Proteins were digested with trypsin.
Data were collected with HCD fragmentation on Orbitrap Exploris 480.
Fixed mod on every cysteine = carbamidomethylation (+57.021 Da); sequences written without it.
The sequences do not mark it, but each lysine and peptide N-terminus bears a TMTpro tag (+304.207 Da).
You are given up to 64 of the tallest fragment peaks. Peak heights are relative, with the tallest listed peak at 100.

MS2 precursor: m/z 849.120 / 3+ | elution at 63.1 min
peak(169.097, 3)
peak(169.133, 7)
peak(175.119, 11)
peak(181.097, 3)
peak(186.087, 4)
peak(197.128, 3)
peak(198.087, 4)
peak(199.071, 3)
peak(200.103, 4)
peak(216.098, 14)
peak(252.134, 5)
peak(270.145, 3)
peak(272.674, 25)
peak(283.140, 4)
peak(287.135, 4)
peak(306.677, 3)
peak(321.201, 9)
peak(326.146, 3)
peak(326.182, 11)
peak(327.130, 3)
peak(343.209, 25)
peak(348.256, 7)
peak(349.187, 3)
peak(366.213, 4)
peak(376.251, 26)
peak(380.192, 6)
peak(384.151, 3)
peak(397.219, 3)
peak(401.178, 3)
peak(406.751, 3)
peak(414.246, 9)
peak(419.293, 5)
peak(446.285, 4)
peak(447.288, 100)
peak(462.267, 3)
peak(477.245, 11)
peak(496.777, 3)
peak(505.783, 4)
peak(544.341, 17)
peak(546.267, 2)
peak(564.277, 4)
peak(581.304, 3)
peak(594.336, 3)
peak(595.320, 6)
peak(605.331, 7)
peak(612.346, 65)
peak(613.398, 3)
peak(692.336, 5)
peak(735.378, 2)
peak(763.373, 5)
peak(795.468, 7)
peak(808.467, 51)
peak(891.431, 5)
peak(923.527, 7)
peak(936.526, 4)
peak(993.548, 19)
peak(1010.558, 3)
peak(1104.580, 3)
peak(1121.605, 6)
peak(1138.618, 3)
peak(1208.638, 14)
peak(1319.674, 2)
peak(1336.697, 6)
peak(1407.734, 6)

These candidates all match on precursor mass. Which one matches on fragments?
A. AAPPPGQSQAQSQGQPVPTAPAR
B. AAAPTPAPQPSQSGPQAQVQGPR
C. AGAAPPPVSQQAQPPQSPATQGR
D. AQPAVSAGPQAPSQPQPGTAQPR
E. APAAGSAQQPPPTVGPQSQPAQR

A, i.e. AAPPPGQSQAQSQGQPVPTAPAR. Compare the matched b and y ions: 19 for A, 3 for B, 2 for C, 2 for D and 3 for E.

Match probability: 99%
Peak annotations: internal AP at 169.097 | internal PV-CO at 169.133 | y1 at 175.119 | internal GQ at 186.087 | internal PV at 197.128 | internal QS-H2O at 198.087 | internal QA at 200.103 | internal QS at 216.098 | internal PPG at 252.134 | internal PTA at 270.145 | internal PGQ at 283.140 | internal SQA at 287.135 | y6^2+ at 306.677 | y3-NH3 at 326.182 | y3 at 343.209 | a1 at 348.256 | internal PPPG at 349.187 | b1 at 376.251 | internal PPGQ at 380.192 | y4-NH3 at 397.219 | internal GQSQ at 401.178 | y4 at 414.246 | a2 at 419.293 | b2 at 447.288 | internal PPPGQ at 477.245 | b3 at 544.341 | internal PPPGQS at 564.277 | y6-H2O at 594.336 | y6-NH3 at 595.320 | y6 at 612.346 | b6 at 795.468 | y8 at 808.467 | b7 at 923.527 | y9 at 936.526 | y10 at 993.548 | b8 at 1010.558 | y11-NH3 at 1104.580 | y11 at 1121.605 | b9 at 1138.618 | y12 at 1208.638 | y13-NH3 at 1319.674 | y13 at 1336.697 | y14 at 1407.734